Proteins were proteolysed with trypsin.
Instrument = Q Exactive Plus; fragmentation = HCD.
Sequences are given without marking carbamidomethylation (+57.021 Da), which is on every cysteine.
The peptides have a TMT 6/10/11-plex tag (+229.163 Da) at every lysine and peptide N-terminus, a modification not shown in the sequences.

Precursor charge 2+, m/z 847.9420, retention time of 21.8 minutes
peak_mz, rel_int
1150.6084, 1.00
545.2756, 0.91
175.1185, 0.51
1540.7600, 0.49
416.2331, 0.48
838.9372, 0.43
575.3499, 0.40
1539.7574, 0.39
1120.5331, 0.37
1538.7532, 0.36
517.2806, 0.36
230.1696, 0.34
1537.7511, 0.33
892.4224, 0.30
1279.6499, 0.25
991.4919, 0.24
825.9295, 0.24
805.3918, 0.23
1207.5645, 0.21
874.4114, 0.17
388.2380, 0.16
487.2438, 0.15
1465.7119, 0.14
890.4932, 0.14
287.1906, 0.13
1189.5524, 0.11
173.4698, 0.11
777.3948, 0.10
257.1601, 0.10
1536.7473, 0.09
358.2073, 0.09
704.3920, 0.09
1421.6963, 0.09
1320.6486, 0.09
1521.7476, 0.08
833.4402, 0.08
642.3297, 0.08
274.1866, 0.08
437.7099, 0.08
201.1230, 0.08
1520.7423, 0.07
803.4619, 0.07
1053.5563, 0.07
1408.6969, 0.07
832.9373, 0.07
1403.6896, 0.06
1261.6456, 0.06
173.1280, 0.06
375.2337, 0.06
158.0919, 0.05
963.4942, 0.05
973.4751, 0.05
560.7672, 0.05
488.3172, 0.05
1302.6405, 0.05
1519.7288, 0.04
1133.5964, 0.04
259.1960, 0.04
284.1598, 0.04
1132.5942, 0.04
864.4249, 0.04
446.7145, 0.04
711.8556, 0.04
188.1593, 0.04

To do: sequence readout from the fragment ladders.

The precursor appears at m/z 847.9420 with charge 2+; its neutral mass is 1693.869 Da.

y series, C-terminal end first, starting from the mass of water plus a proton (19.018):
y1 175.1185: +156.1007 = R
y2 274.1866: +99.0681 = V
y3 375.2337: +101.0471 = T
y4 488.3172: +113.0835 = L/I
y5 575.3499: +87.0327 = S
y6 704.3920: +129.0421 = E
y7 803.4619: +99.0699 = V
y8 890.4932: +87.0313 = S
y9 1053.5563: +163.0631 = Y
y10 1150.6084: +97.0521 = P
y11 1279.6499: +129.0415 = E
y12 1408.6969: +129.0470 = E
Step from the last y ion to MH+: 286.18 = G with the terminal +229.16

With a proton (1.007) as the starting point, the b ladder from the N-terminus reads:
b1 287.1906: +286.1833 = G with the terminal +229.16
b2 416.2331: +129.0425 = E
b3 545.2756: +129.0425 = E
b4 642.3297: +97.0541 = P
b5 805.3918: +163.0621 = Y
b6 892.4224: +87.0306 = S
b7 991.4919: +99.0695 = V
b8 1120.5331: +129.0412 = E
b9 1207.5645: +87.0314 = S
b10 1320.6486: +113.0841 = L/I
b11 1421.6963: +101.0477 = T
How far from the last b ion to MH+ minus water? 255.17 = a mass that would fit R + V

Calculated mass 1693.873 Da; matched peptide GEEPYSVESLTVR. The mass differences alone cannot distinguish L from I.

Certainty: 0.99
Annotated peaks:
- y1-NH3, 158.0919
- internal SL-CO, 173.1280
- y1, 175.1185
- internal SL, 201.1230
- intact tag, 230.1696
- y2-NH3, 257.1601
- a1, 259.1960
- y2, 274.1866
- b1, 287.1906
- y3-NH3, 358.2073
- y3, 375.2337
- a2, 388.2380
- b2, 416.2331
- y4, 488.3172
- a3, 517.2806
- b3, 545.2756
- y5, 575.3499
- b4, 642.3297
- y6, 704.3920
- a5, 777.3948
- y7, 803.4619
- b5, 805.3918
- precursor-H2O^2+, 838.9372
- a6, 864.4249
- b6-H2O, 874.4114
- y8, 890.4932
- b6, 892.4224
- a7, 963.4942
- b7-H2O, 973.4751
- b7, 991.4919
- y9, 1053.5563
- b8, 1120.5331
- y10-H2O, 1132.5942
- y10-H2O isotope, 1133.5964
- y10, 1150.6084
- b9-H2O, 1189.5524
- b9, 1207.5645
- y11-H2O, 1261.6456
- y11, 1279.6499
- b10-H2O, 1302.6405
- b10, 1320.6486
- b11-H2O, 1403.6896
- y12, 1408.6969
- b11, 1421.6963